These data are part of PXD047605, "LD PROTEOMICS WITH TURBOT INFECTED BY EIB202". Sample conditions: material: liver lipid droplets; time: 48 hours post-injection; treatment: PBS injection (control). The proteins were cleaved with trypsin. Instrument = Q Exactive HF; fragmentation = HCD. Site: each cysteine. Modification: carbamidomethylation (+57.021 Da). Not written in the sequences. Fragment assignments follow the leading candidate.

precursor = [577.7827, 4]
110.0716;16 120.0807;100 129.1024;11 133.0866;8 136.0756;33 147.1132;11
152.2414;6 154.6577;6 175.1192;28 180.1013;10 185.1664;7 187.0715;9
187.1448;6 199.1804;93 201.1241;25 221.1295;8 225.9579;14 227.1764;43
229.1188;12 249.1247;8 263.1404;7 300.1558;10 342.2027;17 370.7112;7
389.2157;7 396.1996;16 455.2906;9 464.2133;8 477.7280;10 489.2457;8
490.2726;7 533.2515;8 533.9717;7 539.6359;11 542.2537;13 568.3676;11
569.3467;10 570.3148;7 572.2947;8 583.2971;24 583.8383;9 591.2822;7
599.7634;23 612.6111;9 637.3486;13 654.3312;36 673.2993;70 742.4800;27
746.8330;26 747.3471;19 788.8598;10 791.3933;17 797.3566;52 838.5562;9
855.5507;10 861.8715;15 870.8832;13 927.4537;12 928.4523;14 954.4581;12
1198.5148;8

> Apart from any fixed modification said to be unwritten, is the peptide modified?
Yes: oxidation on M6.

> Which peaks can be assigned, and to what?
Imm-H (110.0716), Imm-F (120.0807), Imm-Y (136.0756), y1 (175.1192), a2 (199.1804), internal LD-28 (201.1241), internal TF-28 (221.1295), b2 (227.1764), internal LD (229.1188), internal TF (249.1247), internal LLD (342.2027), y3 (389.2157), y7^2+ (396.1996), b4 (455.2906), y8^2+ (477.7280), y9-18^2+ (533.2515), y9^2+ (542.2537), b5 (568.3676), y5 (583.2971), y10^2+ (599.7634), y6 (654.3312), y11^2+ (673.2993), y12^2+ (746.8330), y13-17^2+ (788.8598), y7 (791.3933), y13^2+ (797.3566), y14-18^2+ (861.8715), y14^2+ (870.8832), y8 (954.4581), y10 (1198.5148)

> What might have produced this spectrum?
LLLDLM[+15.9949]TFFDEYHAGHVDR [very high, 99%]

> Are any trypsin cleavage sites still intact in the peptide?
Missed sites: 0.

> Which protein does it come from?
Nuclear pore complex protein Nup93 (SMAX5B_017847, A0A2U9BXL6), residues 698 to 716; it is shared, with other genes numbering 2.

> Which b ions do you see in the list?
b2, b4 and b5.